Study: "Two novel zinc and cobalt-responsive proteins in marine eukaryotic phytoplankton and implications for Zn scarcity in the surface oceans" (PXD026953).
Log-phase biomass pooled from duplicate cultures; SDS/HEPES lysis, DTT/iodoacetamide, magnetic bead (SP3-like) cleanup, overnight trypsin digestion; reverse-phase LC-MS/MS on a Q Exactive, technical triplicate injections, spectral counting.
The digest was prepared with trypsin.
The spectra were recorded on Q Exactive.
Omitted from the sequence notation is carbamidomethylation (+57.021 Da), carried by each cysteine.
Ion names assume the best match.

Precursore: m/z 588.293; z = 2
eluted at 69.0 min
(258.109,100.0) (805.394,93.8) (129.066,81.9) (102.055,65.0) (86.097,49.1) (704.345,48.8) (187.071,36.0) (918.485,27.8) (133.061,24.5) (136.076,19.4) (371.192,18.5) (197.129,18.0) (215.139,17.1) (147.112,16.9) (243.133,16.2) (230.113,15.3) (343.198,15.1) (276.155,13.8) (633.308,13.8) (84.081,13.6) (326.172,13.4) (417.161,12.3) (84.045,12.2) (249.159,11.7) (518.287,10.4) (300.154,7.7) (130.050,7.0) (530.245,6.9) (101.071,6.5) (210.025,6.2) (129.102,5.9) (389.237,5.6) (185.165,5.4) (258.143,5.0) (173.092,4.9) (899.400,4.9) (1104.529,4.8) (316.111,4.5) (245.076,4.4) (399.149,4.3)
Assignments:
b3 258.109
y7 805.394
b2 129.066
E immonium 102.055
L/I immonium 86.097
y6 704.345
int(GE) 187.071
y8 918.485
b4 371.192
int(LT-H2O) 197.129
int(LT) 215.139
y1 147.112
int(EL) 243.133
a3 230.113
a4 343.198
y2 276.155
y5 633.308
K-NH3 immonium 84.081
int(TADE) 417.161
E-H2O immonium 84.045
y4 518.287
int(GEL) 300.154
a2 101.071
y1-H2O 129.102
y3 389.237
y2-H2O 258.143
int(TA) 173.092
y10 1104.529
int(ADE) 316.111
int(DE) 245.076
Top candidate: AGELTADEIEK (99%)
PTMs: none; Theoretical neutral mass: 1174.5717 Da; Matched intensity: 88%; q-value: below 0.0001; Precursor neutral mass: 1174.571 Da